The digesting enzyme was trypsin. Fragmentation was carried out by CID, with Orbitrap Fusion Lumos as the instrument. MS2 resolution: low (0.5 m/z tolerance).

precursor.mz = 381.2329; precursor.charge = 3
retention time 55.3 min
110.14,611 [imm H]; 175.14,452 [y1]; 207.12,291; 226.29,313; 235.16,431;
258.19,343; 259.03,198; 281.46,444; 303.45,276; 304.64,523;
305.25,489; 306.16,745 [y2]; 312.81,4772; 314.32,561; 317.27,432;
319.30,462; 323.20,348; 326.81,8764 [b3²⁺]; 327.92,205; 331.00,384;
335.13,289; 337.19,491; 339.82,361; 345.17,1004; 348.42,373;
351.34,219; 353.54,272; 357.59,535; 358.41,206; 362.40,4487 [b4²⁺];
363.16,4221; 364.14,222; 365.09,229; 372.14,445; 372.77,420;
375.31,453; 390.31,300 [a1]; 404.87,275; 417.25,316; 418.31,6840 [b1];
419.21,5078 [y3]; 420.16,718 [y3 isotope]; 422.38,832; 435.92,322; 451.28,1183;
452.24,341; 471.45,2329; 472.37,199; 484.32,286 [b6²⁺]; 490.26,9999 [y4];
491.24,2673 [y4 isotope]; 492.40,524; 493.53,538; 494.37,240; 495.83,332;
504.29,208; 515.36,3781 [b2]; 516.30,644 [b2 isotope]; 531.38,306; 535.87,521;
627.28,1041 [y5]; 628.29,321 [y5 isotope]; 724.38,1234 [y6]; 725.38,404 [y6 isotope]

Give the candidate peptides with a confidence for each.
[+304.2071]-LPHAIMR
Confidence: 99%

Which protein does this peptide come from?
Actin, alpha skeletal muscle (Acta1, P68136), residues 173 to 179 (other genes whose proteins hold it: 3).

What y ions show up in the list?
y1, y2, y3, y4, y5 and y6.

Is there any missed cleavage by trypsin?
Missed sites: 0.